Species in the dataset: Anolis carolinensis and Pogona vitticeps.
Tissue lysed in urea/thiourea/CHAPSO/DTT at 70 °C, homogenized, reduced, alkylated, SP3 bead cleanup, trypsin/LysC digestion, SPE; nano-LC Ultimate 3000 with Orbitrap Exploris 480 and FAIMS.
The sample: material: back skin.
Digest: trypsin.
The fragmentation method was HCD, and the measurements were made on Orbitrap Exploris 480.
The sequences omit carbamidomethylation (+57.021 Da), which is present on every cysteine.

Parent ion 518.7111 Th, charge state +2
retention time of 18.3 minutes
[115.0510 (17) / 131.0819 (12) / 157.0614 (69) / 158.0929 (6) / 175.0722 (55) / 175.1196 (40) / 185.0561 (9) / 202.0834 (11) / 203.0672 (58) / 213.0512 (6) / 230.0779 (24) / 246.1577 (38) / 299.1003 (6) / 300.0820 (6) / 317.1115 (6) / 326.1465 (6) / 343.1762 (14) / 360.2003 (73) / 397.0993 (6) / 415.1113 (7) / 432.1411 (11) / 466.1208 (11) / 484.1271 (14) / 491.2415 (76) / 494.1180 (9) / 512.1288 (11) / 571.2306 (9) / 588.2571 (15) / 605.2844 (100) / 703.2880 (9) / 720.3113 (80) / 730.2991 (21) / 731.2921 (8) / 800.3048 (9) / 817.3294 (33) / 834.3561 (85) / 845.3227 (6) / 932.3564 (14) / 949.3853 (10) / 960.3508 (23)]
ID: SDNDNMNAR
Confidence: secure
Chemical formula: C37H61N15O18S
Monoisotopic mass: 1035.4040 Da
Error: +3.5 ppm
Backbone bonds with an ion: 8 of 8
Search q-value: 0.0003
Observed mass: 1035.408 Da
Order not fixed by the main ion series: none
Fragment ions:
158.0929: y1-NH3
175.0722: a2
175.1196: y1
185.0561: b2-H2O
202.0834: int DN-CO
203.0672: b2
230.0779: int DN
246.1577: y2
299.1003: b3-H2O
300.0820: b3-NH3
317.1115: b3
343.1762: y3-NH3
360.2003: y3
415.1113: b4-NH3
432.1411: b4
491.2415: y4
588.2571: y5-NH3
605.2844: y5
703.2880: y6-NH3
720.3113: y6
817.3294: y7-NH3
834.3561: y7
932.3564: y8-NH3
949.3853: y8